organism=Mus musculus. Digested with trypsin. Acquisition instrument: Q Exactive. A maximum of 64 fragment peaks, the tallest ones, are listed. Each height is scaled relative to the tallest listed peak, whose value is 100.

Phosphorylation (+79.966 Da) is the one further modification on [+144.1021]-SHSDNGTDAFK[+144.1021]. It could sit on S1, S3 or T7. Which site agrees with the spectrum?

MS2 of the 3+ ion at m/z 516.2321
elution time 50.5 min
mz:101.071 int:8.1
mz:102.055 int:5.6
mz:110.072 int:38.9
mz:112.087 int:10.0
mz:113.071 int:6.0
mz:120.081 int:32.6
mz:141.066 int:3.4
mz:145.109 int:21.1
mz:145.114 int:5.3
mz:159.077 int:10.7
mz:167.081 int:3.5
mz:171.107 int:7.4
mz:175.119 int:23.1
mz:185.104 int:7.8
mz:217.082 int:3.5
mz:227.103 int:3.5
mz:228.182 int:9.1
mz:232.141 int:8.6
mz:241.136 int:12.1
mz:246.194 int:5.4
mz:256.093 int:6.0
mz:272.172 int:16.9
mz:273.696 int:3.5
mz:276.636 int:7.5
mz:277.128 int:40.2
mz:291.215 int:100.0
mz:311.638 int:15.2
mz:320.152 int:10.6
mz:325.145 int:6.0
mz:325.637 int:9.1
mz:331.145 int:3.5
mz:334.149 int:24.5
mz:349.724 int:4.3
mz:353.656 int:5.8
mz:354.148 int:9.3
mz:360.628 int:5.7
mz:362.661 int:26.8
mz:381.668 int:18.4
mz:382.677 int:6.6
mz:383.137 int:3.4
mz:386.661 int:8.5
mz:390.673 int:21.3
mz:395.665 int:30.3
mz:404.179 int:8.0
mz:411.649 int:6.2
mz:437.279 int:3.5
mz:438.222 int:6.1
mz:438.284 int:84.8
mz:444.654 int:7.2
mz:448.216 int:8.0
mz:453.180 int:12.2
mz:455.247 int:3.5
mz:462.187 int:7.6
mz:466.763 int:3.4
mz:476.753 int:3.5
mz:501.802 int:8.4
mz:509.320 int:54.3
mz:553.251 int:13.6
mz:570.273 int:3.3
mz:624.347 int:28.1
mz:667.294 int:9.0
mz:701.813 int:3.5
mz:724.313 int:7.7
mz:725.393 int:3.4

Judged by b2²⁺ at 185.104 and b1 at 232.141, the fit is to S3 and not to S1. The ion evidence from b5²⁺ at 383.137, b6²⁺ at 411.649 and y5 at 725.393 matches a modified S3 and not a modification on T7. The modification is assigned to S3: [+144.1021]-SHS[+79.9663]DNGTDAFK[+144.1021].

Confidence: 98%
Labelled peaks: {"Imm-H": 110.072, "Imm-F": 120.081, "internal GT-H2O": 141.066, "cleaved tag": 145.109, "internal GT": 159.077, "b2²⁺": 185.104, "internal TD": 217.082, "b1": 232.141, "b4-H3PO4²⁺": 277.128, "y1": 291.215, "b5-H3PO4²⁺": 334.149, "b6-H3PO4²⁺": 362.661, "b5²⁺": 383.137, "b6²⁺": 411.649, "b3-H3PO4": 438.222, "y2": 438.284, "y3": 509.320, "b4-H3PO4": 553.251, "y4": 624.347, "b5-H3PO4": 667.294, "b6-H3PO4": 724.313, "y5": 725.393}